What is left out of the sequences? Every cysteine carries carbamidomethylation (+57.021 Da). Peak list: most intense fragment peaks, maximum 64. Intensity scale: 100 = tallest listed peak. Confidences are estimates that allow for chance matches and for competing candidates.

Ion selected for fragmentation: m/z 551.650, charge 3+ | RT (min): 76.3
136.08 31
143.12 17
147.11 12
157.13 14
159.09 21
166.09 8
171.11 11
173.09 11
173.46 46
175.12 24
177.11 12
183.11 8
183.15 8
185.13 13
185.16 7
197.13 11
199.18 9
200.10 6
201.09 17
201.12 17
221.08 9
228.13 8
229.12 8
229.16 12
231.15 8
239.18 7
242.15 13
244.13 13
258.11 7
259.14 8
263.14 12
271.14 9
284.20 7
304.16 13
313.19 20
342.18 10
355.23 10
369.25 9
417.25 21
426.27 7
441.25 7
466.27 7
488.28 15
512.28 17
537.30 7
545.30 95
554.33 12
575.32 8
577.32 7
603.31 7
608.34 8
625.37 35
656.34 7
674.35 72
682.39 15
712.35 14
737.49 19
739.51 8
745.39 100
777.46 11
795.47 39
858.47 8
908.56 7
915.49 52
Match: IGIAAQALGIAEGALER (confidence 99%)
Modified residues: none | Formula: C72H125N21O23 | Calculated mass: 1651.9257 Da | Intensity explained: 64% | Bond coverage: 15 of 16 | Residues the ladder does not order: I1-G2
Annotation:
136.08 31 ?
143.12 17 a2
147.11 12 ?
157.13 14 int. IA-CO
159.09 21 ?
166.09 8 ?
171.11 11 b2
173.09 11 int. AE-CO
173.46 46 ?
175.12 24 y1
177.11 12 ?
183.11 8 ?
183.15 8 ?
185.13 13 int. IA
185.16 7 ?
197.13 11 ?
199.18 9 ?
200.10 6 int. AQ
201.09 17 int. AE
201.12 17 ?
221.08 9 ?
228.13 8 ?
229.12 8 ?
229.16 12 ?
231.15 8 ?
239.18 7 ?
242.15 13 int. GIA
244.13 13 ?
258.11 7 int. AEG
259.14 8 ?
263.14 12 ?
271.14 9 int. AAQ
284.20 7 b3
304.16 13 y2
313.19 20 int. QAL
342.18 10 int. AAQA
355.23 10 b4
369.25 9 ?
417.25 21 y3
426.27 7 b5
441.25 7 ?
466.27 7 ?
488.28 15 y4
512.28 17 ?
537.30 7 b6-NH3
545.30 95 y5
554.33 12 b6
575.32 8 ?
577.32 7 ?
603.31 7 ?
608.34 8 b7-NH3
625.37 35 b7
656.34 7 y6-H2O
674.35 72 y6
682.39 15 ?
712.35 14 ?
737.49 19 ?
739.51 8 ?
745.39 100 y7
777.46 11 b9-H2O
795.47 39 b9
858.47 8 y8
908.56 7 b10
915.49 52 y9

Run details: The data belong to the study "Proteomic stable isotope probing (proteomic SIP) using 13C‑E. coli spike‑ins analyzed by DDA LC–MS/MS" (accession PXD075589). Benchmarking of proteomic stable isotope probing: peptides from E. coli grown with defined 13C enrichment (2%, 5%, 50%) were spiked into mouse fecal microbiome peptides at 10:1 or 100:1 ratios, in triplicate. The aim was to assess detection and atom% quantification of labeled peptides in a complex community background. Sample conditions: organism: mouse gut microbiome with Escherichia coli spike-in; material: feces peptides spiked with E. coli peptides; treatment: 13C-labeled E. coli peptide spike-in; dose: 2 atom% 13C. The digest was prepared with trypsin. Instrument used: Orbitrap Fusion. Fragmentation used: HCD.